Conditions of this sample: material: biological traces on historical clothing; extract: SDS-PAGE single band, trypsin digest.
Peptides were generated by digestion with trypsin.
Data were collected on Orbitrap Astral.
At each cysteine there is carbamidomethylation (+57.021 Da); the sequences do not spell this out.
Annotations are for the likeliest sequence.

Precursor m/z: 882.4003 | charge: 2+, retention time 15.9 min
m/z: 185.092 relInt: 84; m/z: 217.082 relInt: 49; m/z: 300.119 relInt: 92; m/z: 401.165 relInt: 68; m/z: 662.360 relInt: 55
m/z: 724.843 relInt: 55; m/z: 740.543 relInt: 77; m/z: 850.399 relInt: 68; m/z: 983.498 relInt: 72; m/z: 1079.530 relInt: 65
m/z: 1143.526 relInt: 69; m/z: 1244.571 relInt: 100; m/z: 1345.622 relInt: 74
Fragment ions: b2 = 217.082 | b3-H2O = 300.119 | b4-H2O = 401.165 | y5-CH4SO = 662.360 | precursor-CH4SO^2+ = 850.399 | y8 = 983.498 | y9-CH4SO = 1079.530 | y9 = 1143.526 | y10 = 1244.571 | y11 = 1345.622
Best match: DTTTTTCTGVEM[Oxidation]FRK, 0.85
Modifications: oxidation on M12
Matched intensity: 77%
Backbone bonds with an ion: 5 of 14
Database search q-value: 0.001
Observed mass: 1762.786 Da